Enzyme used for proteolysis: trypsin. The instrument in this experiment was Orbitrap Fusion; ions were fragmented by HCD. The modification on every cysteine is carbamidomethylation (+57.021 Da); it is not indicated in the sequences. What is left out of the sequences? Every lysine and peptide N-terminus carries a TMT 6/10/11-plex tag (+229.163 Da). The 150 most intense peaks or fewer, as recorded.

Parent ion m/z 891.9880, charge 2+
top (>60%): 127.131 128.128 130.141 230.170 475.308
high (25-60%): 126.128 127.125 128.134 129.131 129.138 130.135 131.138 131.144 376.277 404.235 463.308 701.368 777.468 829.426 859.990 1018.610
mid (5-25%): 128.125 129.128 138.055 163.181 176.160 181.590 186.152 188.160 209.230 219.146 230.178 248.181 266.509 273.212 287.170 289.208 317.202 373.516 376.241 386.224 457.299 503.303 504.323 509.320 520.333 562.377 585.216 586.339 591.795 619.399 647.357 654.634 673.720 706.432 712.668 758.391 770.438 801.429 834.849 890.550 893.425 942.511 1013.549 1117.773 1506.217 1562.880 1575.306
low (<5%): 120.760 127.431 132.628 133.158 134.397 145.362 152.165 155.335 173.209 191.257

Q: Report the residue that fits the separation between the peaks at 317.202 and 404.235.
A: Here the gap is 87.033, a match for serine (S) with its residue mass of 87.032.

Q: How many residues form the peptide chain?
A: 14 residues.

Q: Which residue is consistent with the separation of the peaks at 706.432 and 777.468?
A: The peaks are 71.036 apart, matching alanine (A) with residue mass 71.037.

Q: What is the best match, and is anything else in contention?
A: SSVM(ox)DGAIASGVSK, 0.99

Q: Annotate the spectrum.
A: y1 at 376.277, y2 at 463.308, y3 at 562.377, y4 at 619.399, y5 at 706.432, y6 at 777.468, y9 at 1018.610, b1 at 317.202, b2 at 404.235, b3 at 503.303, b2-H2O at 386.224, b4-CH4SO at 586.339, b5-CH4SO at 701.368, b6-CH4SO at 758.391, b7-CH4SO at 829.426, b8-CH4SO at 942.511, b9-CH4SO at 1013.549, a1 at 289.208, a2 at 376.241, a3 at 475.308, parent-CH4SO²⁺ at 859.990, intact tag at 230.170, reporter at 126.128, reporter at 127.125, reporter at 127.131, reporter at 128.125, reporter at 128.128, reporter at 128.134, reporter at 129.128, reporter at 129.131, reporter at 129.138, reporter at 130.135, reporter at 130.141, reporter at 131.138, reporter at 131.144

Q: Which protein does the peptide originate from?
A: WD repeat domain 20 (Wdr20, A0A8I6A891), residues 521 to 534 (not unique: other genes encoding it, 1).

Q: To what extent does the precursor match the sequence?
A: The m/z should be 891.9872 in theory, so the error is +0.9 ppm.